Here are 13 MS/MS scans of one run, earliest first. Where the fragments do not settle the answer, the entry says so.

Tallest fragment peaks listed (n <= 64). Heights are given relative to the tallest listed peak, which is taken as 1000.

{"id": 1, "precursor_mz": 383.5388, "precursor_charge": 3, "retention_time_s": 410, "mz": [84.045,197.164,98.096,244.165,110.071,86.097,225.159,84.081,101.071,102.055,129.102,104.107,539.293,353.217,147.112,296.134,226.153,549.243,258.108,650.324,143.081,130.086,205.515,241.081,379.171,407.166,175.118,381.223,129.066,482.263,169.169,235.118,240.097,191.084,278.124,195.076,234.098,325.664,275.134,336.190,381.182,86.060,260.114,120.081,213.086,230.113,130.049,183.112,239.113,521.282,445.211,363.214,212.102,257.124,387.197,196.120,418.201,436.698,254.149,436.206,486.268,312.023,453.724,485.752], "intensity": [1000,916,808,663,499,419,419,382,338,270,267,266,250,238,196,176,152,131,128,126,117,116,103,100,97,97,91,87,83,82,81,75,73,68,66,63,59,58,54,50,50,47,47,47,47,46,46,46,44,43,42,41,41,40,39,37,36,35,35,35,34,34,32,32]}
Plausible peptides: {"[Delta:H(2)C(2)]-VVQEQGTHPK": "85%", "none of these": "15%"}
Mods: an acetaldehyde adduct on the N-terminus; Matched intensity: 73%
Peak annotations: y1 (147.11); y2 (244.17); y3 (381.22); y5 (539.29); b2 (225.16); b3 (353.22); b4 (482.26); y1-H2O (129.10); y1-NH3 (130.09); y2-H2O (226.15); y3-H2O (363.21); y5-H2O (521.28); y6-NH3^2 (325.66); y8-H2O^2 (453.72); b3-NH3 (336.19); a1 (98.10); a2 (197.16); internal-QE-CO (230.11); internal-HP (235.12); internal-TH (239.11); internal-QE-H2O (240.10); internal-QE (258.11); internal-GTH-H2O (278.12); internal-GTH (296.13); imm. E-H2O (84.05); imm. K-NH3 (84.08); imm. Q (101.07); imm. E (102.06); imm. H (110.07)

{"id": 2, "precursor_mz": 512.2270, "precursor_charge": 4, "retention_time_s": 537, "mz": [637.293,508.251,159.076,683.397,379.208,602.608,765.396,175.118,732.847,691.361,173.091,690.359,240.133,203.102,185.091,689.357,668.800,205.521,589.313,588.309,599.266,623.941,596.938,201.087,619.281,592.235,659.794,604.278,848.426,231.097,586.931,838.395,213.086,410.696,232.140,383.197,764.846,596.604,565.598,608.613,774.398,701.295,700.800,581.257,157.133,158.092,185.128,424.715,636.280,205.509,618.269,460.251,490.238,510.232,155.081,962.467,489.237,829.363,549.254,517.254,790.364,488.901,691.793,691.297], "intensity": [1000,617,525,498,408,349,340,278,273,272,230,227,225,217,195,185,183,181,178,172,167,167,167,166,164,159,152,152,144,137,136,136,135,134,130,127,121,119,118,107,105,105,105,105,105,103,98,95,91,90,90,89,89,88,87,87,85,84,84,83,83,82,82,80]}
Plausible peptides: unassigned

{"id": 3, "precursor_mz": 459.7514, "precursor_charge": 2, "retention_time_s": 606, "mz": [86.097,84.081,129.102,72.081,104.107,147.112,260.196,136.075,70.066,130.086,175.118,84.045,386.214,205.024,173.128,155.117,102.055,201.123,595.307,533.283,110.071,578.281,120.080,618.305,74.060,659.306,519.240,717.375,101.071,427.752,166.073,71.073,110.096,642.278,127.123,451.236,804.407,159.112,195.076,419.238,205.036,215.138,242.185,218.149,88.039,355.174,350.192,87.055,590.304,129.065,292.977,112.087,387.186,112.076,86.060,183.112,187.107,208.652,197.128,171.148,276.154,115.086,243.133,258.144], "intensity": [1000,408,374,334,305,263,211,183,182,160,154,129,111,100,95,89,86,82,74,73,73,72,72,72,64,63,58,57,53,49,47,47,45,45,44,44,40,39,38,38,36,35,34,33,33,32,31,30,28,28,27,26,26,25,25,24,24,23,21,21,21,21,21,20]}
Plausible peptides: {"LSVVDQEK with an M+1 precursor": "90%"}
Mods: none; Chemical formula: C39H68N10O15; Matched intensity: 54%
Peak annotations: y1 (147.11); y2 (276.15); y4 (519.24); y5 (618.31); y6 (717.38); y7 (804.41); b2 (201.12); y1-H2O (129.10); y1-NH3 (130.09); y2-H2O (258.14); y3-NH3 (387.19); b2-H2O (183.11); a2 (173.13); imm. V (72.08); imm. E-H2O (84.05); imm. K-NH3 (84.08); imm. L/I (86.10); imm. D (88.04); imm. Q (101.07); imm. E (102.06)

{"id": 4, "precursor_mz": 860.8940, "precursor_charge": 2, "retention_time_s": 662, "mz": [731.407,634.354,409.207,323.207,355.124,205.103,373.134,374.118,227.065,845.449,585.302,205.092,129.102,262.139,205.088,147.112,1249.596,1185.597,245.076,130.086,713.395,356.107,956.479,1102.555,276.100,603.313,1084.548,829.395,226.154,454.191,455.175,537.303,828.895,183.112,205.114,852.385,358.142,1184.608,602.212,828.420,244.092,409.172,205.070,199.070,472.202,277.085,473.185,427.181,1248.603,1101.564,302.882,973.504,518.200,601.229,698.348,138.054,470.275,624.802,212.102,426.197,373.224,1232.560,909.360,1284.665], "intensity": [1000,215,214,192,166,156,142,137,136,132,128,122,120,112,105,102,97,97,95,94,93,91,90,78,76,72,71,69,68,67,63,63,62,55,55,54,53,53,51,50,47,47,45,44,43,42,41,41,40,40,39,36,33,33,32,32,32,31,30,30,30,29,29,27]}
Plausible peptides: {"EDQVM[Oxidation]QQNPPKFDK with an M+1 precursor": "50%", "EDQVM[Oxidation]Q[Deamidated]QNPPKFDK": "30%", "EDQ[Deamidated]VM[Oxidation]QQNPPKFDK": "10%", "none of these": "10%"}
Peak annotations (top candidate): y1 (147.11); y2 (262.14); y3 (409.21); y4 (537.30); y5 (634.35); y6 (731.41); y7 (845.45); y8 (973.50); y9 (1101.56); y10 (1248.60); y10^2 (624.80); b2 (245.08); b3 (373.13); b4 (472.20); y1-H2O (129.10); y1-NH3 (130.09); y6-H2O (713.40); y7-NH3 (828.42); y8-NH3 (956.48); y9-NH3 (1084.55); y10-CH4SO (1184.61); b2-H2O (227.07); b3-H2O (355.12); b3-NH3 (356.11); b4-H2O (454.19); b4-NH3 (455.18); b5-H2O (601.23); b5-NH3 (602.21); internal-NP (212.10); internal-PK (226.15); internal-DQ (244.09); internal-M[Oxidation]Q (276.10); internal-PPK (323.21); internal-PKF (373.22); internal-PPKF (470.28); internal-M[Oxidation]QQN (518.20); internal-PPKFD (585.30); y10 M+1 (1249.60)

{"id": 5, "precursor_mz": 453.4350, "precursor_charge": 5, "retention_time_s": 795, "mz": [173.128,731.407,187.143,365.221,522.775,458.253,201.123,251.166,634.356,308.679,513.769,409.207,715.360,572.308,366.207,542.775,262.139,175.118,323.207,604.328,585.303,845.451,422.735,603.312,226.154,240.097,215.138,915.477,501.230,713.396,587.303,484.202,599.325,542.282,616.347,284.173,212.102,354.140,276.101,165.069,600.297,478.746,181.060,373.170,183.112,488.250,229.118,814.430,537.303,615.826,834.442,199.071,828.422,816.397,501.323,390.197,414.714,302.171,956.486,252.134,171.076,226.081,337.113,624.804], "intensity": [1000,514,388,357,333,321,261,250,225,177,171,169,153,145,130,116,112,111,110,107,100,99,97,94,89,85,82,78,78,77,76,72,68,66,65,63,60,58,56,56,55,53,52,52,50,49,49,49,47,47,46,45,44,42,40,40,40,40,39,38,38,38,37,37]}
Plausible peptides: {"TVTIKEDQVM[Oxidation]QQNPPKFDK with an M+1 precursor": "99%"}
Mods: oxidation on M10; Chemical formula: C98H160N26O33S; Matched intensity: 58%
Peak annotations: y2 (262.14); y3 (409.21); y4 (537.30); y5 (634.36); y6 (731.41); y6^2 (366.21); y7 (845.45); y10^2 (624.80); b2 (201.12); b3 (302.17); b8 (915.48); y5-H2O (616.35); y5-H2O^2 (308.68); y6-H2O (713.40); y7-NH3 (828.42); y7-NH3^2 (414.71); y8-NH3 (956.49); y8-NH3^2 (478.75); y9-H2O^2 (542.28); y9-NH3^2 (542.78); b2-H2O (183.11); a2 (173.13); internal-TI-CO (187.14); internal-NP (212.10); internal-TI (215.14); internal-PK (226.15); internal-M[Oxidation]Q (276.10); internal-PPK (323.21); internal-KED (373.17); internal-PKFD (488.25); internal-KEDQ (501.23); internal-PPKFD (585.30)

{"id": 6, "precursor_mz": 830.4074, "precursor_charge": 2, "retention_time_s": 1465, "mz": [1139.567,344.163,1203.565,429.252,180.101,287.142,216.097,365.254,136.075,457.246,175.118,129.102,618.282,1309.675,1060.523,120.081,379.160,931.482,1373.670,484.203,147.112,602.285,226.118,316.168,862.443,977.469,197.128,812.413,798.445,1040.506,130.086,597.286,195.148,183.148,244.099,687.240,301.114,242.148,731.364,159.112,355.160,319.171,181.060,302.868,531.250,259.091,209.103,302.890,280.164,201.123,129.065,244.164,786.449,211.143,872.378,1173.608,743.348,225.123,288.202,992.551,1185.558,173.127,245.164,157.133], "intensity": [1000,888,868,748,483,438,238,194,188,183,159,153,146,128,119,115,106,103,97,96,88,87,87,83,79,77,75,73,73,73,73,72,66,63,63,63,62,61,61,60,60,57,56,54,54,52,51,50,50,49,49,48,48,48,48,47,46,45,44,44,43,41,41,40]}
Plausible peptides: {"[Acetyl]-IMGIPEDEQM[Oxidation]GLLR": "85%", "none of these": "15%"}
Mods: acetylation on the N-terminus and oxidation on M10; Chemical formula: C70H118N18O24S2; Matched intensity: 55%
Peak annotations: y1 (175.12); y2 (288.20); y7 (862.44); y8 (977.47); y10 (1203.57); y10^2 (602.29); y12 (1373.67); b2 (287.14); b3 (344.16); b4 (457.25); y7-CH4SO (798.45); y10-CH4SO (1139.57); y10-H2O (1185.56); y12-CH4SO (1309.68); a3 (316.17); a4 (429.25)

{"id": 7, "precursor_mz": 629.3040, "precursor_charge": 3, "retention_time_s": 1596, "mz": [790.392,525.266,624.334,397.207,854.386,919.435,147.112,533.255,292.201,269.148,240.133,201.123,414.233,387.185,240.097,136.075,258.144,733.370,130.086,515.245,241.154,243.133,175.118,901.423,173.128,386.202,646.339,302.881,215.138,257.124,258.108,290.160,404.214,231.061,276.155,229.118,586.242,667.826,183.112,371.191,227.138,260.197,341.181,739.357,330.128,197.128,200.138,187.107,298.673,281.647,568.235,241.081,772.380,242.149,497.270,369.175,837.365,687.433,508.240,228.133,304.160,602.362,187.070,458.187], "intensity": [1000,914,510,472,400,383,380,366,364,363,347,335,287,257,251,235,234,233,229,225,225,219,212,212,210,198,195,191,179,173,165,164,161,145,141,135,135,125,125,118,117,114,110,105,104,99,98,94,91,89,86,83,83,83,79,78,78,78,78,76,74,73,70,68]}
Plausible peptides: {"[Delta:H(2)C(2)]-LEQQVDDLEGSLEQEK": "90%"}
Mods: an acetaldehyde adduct on the N-terminus; Matched intensity: 75%
Peak annotations: y1 (147.11); y2 (276.16); y3 (404.21); y4 (533.26); y5 (646.34); y6 (733.37); y7 (790.39); y8 (919.44); b2 (269.15); b3 (397.21); b4 (525.27); b5 (624.33); b6 (739.36); b7 (854.39); y1-NH3 (130.09); y2-H2O (258.14); y3-H2O (386.20); y3-NH3 (387.19); y4-H2O (515.25); y7-H2O (772.38); y8-H2O (901.42); b4-NH3 (508.24); b7-NH3 (837.37); a2 (241.15); a4 (497.27); internal-SL-CO (173.13); internal-SL-H2O (183.11); internal-EG (187.07); internal-QV-CO (200.14); internal-SL (201.12); internal-LE-CO (215.14); internal-QV (228.13); internal-DL (229.12); internal-DD (231.06); internal-EQ-H2O (240.10); internal-LE (243.13); internal-QQ (257.12); internal-EQ (258.11); internal-VDD (330.13); internal-LEQ (371.19); internal-QVDD (458.19)

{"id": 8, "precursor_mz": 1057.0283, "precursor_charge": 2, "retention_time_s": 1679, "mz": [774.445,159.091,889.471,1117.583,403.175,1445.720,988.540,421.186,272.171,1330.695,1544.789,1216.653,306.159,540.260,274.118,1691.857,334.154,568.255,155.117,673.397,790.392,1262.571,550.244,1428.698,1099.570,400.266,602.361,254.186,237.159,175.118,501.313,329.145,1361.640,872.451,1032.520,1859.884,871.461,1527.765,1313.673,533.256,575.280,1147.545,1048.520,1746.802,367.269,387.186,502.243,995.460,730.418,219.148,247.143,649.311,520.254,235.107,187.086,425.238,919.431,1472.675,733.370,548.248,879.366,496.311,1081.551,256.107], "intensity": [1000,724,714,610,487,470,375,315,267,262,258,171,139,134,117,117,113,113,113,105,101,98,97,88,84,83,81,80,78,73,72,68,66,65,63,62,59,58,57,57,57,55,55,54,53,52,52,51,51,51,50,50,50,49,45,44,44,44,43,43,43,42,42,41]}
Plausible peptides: {"[Delta:H(2)C(2)]-VKLEQQVDDLEGSLEQEK": "35%", "none of these": "65%"}
Peak annotations: y4 (533.26); y6 (733.37); y7 (790.39); y8 (919.43); y9 (1032.52); y10 (1147.55); y11 (1262.57); y12 (1361.64); y15 (1746.80); y16 (1859.88); b2 (254.19); b3 (367.27); b4 (496.31); b9 (1081.55); y3-NH3 (387.19); y13-NH3 (1472.68); b2-NH3 (237.16); b15-H2O (1691.86); prec-NH3^2 (1048.52)

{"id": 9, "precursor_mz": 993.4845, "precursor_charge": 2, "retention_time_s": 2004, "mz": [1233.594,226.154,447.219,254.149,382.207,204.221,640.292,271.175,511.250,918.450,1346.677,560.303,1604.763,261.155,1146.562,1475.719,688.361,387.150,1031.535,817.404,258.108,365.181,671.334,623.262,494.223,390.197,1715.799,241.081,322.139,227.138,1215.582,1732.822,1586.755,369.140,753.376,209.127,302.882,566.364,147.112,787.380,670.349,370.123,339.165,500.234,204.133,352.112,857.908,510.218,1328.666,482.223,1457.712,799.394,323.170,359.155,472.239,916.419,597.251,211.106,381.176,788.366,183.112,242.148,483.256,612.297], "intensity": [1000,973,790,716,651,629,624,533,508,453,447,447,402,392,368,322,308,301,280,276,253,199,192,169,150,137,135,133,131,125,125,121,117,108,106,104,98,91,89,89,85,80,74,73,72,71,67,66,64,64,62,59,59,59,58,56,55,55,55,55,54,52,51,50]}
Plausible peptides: {"[Delta:H(2)C(2)]-NLQEEISDLTEQLGEGGK": "55%", "none of these": "45%"}
Peak annotations: y1 (147.11); y2 (204.13); y3 (261.16); y4 (390.20); y5 (447.22); y6 (560.30); y7 (688.36); y8 (817.40); y9 (918.45); y10 (1031.54); y11 (1146.56); y12 (1233.59); y13 (1346.68); y14 (1475.72); y15 (1604.76); y16 (1732.82); b2 (254.15); b3 (382.21); b4 (511.25); b5 (640.29); b6 (753.38); y7-H2O (670.35); y7-NH3 (671.33); y8-H2O (799.39); y12-H2O (1215.58); y13-H2O (1328.67); y14-H2O (1457.71); y15-H2O (1586.76); y16-NH3 (1715.80); y16-H2O^2 (857.91); b3-NH3 (365.18); b4-NH3 (494.22); b5-NH3 (623.26); a2 (226.15); a4 (483.26); a5 (612.30); internal-LQ (242.15); internal-QE (258.11); internal-TEQ (359.16); internal-QEE-H2O (369.14); internal-QEE (387.15); internal-LTEQ (472.24); internal-LQEE (500.23)

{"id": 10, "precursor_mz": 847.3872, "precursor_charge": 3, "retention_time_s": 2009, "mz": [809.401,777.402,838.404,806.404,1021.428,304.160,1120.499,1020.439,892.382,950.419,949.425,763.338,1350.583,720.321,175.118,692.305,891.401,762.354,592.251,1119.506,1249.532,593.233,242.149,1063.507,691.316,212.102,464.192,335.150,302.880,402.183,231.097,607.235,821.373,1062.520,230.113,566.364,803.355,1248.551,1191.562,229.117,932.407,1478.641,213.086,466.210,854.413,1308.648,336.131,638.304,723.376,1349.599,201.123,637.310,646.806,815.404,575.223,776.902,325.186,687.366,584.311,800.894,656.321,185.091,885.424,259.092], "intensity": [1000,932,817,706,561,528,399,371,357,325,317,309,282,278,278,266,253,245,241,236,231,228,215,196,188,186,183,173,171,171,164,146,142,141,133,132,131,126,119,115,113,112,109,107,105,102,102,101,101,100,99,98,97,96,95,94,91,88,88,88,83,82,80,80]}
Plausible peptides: {"KM[Oxidation]ESDLTQLQ[Deamidated]TEVEEAVQEC[Carbamidomethyl]R": "85%", "KM[Oxidation]ESDLTQ[Deamidated]LQTEVEEAVQEC[Carbamidomethyl]R": "5%"}
Same sequence; the site is what is uncertain.
Mods: oxidation on M2, deamidation on Q10 and carbamidomethylation on C20; Chemical formula: C102H170N28O43S2; Matched intensity: 32%
Peak annotations (top candidate): y1 (175.12); y2 (335.15); y3 (464.19); y4 (592.25); y5 (691.32); y6 (762.35); y7 (891.40); y8 (1020.44); y9 (1119.51); y10 (1248.55); y11 (1349.60); y12 (1478.64); b5 (607.24); b6 (720.32); b7 (821.37); b8 (949.43); b9 (1062.52); b10 (1191.56); b11^2 (646.81); y4-NH3 (575.22); b6-CH4SO (656.32); b7-H2O (803.36); b7-H2O^2 (402.18); b8-CH4SO (885.42); b8-NH3 (932.41); b8-H2O^2 (466.21)

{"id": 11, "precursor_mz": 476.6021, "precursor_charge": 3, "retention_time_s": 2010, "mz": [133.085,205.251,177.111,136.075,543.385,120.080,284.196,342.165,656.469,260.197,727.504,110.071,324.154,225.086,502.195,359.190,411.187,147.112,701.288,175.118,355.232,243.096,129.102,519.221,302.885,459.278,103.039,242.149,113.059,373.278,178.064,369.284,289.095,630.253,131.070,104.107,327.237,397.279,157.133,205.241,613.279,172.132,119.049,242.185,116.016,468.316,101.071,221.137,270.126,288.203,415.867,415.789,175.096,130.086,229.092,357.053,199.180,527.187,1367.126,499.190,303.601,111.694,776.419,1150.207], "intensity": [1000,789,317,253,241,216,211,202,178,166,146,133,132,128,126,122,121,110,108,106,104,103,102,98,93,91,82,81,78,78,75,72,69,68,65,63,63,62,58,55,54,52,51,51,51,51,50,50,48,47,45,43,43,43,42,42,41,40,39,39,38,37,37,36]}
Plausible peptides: {"[Delta:H(2)C(2)]-ESVC[Carbamidomethyl]QAALGLILK": "90%"}
Mods: an acetaldehyde adduct on the N-terminus and carbamidomethylation on C4; Matched intensity: 33%
Peak annotations: y1 (147.11); y2 (260.20); y3 (373.28); y5 (543.39); y6 (656.47); y7 (727.50); b2 (243.10); b3 (342.17); b4 (502.20); b5 (630.25); b6 (701.29); y1-H2O (129.10); y1-NH3 (130.09); y2-H2O (242.19); b2-H2O (225.09); b3-H2O (324.15); internal-ALG (242.15); internal-LGL (284.20); internal-ALGL (355.23); internal-LGLI (397.28); imm. Q (101.07)

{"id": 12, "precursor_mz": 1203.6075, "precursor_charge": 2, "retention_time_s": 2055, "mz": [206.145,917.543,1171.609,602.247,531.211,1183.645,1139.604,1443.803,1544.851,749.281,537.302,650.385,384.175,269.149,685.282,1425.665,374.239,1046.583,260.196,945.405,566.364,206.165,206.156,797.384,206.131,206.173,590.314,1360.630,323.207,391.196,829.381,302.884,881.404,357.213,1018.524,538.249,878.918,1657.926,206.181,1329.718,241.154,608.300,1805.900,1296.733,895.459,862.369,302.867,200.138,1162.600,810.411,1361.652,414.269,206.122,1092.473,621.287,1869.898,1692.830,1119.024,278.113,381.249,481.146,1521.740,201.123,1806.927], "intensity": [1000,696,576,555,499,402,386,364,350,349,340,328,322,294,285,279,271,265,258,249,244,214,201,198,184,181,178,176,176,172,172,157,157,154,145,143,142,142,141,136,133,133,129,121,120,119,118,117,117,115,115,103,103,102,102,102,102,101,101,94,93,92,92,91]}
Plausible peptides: {"[Acetyl]-IEDMAM[Oxidation]LTFLHEPAVLYNLK": "85%", "none of these": "15%"}
Mods: acetylation on the N-terminus and oxidation on M6; Chemical formula: C110H172N24O32S2; Matched intensity: 56%
Peak annotations: y2 (260.20); y3 (374.24); y4 (537.30); y5 (650.39); y8 (917.54); y9 (1046.58); y10 (1183.65); y11 (1296.73); y12 (1443.80); y13 (1544.85); y14 (1657.93); b4 (531.21); b5 (602.25); b6 (749.28); b7 (862.37); b11 (1360.63); b14^2 (829.38); b15^2 (878.92); b16 (1869.90); y3-NH3 (357.21); b6-CH4SO (685.28); b8-H2O (945.41); b9-H2O (1092.47); b12-CH4SO (1425.67); b15-CH4SO (1692.83); b16-CH4SO (1805.90); prec-CH4SO^2 (1171.61); internal-YN (278.11); internal-PAVL (381.25); internal-LYN (391.20)

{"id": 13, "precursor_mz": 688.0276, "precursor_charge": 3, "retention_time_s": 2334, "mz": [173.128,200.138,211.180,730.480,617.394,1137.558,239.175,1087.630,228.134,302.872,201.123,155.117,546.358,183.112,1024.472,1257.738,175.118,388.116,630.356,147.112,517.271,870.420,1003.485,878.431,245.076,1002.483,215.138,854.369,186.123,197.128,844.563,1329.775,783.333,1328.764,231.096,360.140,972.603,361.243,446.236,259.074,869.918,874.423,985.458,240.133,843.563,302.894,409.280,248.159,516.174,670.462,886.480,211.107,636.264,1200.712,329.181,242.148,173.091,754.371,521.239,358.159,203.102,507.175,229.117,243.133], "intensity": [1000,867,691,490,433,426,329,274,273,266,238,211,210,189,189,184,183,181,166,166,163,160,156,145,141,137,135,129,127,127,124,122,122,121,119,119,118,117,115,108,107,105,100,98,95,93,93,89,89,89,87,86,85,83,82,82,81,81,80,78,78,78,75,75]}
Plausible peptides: {"NLTEEM[Oxidation]AGLDEIIAK[Carbamidomethyl]LTK": "90%"}
Mods: oxidation on M6 and carbamidomethylation on K15; Chemical formula: C88H152N22O32S; Matched intensity: 36%
Peak annotations: y1 (147.11); y2 (248.16); y3 (361.24); y4 (546.36); y5 (617.39); y6 (730.48); y7 (843.56); y8 (972.60); y9 (1087.63); y10 (1200.71); y11 (1257.74); y12 (1328.76); b2 (228.13); b3 (329.18); b2-NH3 (211.11); a2 (200.14); internal-AGL (242.15); internal-LDE (358.16); internal-TEE (360.14); internal-TEEM[Oxidation] (507.18); y12 M+1 (1329.78)

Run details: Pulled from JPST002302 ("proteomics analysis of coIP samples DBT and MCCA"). In terms of species, the sample is from Mus musculus. Digestion enzyme: trypsin. Acquired on Q Exactive with HCD.